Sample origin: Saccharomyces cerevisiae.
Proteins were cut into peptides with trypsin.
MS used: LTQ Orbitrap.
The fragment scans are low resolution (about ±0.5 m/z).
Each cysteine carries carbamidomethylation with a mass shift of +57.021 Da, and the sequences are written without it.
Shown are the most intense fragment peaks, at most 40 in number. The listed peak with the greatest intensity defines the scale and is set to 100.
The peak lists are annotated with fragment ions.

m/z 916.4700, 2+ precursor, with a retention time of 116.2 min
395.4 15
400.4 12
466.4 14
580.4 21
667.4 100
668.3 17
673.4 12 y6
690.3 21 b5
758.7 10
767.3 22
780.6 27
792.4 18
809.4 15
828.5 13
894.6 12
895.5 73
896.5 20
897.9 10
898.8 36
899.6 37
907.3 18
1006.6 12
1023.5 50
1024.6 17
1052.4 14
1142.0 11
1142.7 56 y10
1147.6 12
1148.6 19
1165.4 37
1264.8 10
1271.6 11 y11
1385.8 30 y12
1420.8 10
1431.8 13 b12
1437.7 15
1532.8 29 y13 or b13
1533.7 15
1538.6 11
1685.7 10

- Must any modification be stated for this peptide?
  Yes, the following: a heavy SILAC label on K15.

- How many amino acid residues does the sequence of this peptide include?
  A total of 15 residues.

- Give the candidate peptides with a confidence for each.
  WIFNELQDISNATFK(+6.02) (0.99)

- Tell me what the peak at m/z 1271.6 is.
  Peak at m/z 1271.6, assigned y11: the last 11 residues (ELQDISNATFK), charge 1+.

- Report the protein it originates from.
  A-factor-processing enzyme (STE23, Q06010), residues 419 to 433.

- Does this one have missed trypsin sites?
  Missed sites: 0.